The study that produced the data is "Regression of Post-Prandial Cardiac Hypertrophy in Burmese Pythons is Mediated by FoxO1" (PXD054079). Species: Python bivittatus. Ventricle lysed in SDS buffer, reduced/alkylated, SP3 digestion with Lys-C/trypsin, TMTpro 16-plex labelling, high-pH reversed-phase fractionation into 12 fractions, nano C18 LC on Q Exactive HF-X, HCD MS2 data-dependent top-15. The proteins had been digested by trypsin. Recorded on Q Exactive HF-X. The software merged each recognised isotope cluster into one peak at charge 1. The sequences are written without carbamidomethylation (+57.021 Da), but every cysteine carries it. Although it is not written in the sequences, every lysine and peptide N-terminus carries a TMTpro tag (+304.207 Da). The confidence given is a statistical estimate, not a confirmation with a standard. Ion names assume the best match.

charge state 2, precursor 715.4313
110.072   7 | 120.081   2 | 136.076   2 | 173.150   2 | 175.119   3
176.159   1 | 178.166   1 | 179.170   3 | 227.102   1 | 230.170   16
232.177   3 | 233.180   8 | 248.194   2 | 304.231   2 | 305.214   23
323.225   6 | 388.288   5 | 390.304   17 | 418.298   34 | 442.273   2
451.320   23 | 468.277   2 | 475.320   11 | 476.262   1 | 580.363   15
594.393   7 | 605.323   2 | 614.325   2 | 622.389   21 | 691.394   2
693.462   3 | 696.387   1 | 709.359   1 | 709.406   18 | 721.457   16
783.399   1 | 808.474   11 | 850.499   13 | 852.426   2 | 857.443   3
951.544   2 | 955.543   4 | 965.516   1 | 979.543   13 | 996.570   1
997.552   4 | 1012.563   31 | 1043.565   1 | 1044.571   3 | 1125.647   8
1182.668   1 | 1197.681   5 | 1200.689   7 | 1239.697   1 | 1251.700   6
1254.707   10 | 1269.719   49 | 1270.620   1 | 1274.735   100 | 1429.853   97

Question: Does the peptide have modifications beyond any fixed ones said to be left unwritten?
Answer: No, none to report.

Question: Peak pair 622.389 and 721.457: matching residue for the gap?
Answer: Gap: 99.068 | Match: valine (V) | Residue mass: 99.068

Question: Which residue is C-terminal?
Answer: K = lysine.

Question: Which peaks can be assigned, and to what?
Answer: prec at 1429.853; y_1 at 451.320; cleaved tag at 305.214; b_3 at 622.389; y_3 at 709.406; b_4 at 721.457; y_2 at 580.363; b_6 at 979.543; b_5 at 850.499; b_2 at 475.320; y_4 at 808.474; a_3 at 594.393; y_5 at 955.543; a_4 at 693.462; F immonium at 120.081; y_3-H2O at 691.394; a_6 at 951.544

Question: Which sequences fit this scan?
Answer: VAFVEEK - 99%

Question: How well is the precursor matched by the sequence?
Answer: The calculated value is m/z 715.4310, and the resulting error is +0.5 ppm.

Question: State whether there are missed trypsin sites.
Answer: Count: 0.

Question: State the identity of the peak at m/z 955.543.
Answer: The signal at m/z 955.543 is annotated y_5: the last 5 residues (FVEEK), charge 1+.